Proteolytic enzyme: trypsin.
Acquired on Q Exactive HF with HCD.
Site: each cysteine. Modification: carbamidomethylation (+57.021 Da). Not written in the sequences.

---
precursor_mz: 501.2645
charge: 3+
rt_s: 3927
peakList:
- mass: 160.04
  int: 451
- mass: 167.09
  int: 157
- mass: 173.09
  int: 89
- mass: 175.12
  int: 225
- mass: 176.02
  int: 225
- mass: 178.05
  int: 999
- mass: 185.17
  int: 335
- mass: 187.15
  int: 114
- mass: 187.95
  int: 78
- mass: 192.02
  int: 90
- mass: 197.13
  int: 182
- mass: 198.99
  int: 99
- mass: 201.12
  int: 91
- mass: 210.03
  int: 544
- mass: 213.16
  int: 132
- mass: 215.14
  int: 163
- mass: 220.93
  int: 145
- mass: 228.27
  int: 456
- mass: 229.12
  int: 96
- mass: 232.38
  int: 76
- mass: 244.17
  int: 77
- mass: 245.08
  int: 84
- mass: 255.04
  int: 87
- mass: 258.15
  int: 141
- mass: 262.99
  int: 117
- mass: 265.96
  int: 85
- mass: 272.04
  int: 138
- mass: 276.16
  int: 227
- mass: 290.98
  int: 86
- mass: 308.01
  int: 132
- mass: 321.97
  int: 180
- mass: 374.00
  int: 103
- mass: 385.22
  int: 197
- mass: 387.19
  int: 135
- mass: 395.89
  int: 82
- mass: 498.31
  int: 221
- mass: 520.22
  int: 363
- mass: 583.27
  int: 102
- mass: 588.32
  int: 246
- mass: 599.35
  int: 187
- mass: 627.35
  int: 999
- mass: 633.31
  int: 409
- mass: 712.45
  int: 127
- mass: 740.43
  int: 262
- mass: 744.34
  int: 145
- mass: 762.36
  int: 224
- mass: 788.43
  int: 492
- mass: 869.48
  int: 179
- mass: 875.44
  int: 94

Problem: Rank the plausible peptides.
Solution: IRDLELELDEEK
Probability correct: 99%
Could also be: none in contention

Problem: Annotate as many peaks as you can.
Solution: b(5) (627.35); y(5) (633.31); y(4) (520.22); b(6) (740.43); y(2) (276.16); y(6) (762.36); b(4) (498.31); b(3) (385.22); a(5) (599.35); b(7) (869.48); y(6)-H2O (744.34); y(2)-H2O (258.15); y(3)-H2O (387.19); y(7) (875.44)

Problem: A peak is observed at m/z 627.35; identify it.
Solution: The identity of the m/z 627.35 peak is b(5): the first 5 residues (IRDLE), charge 1+.

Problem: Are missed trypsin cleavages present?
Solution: 1 skipped, after R2.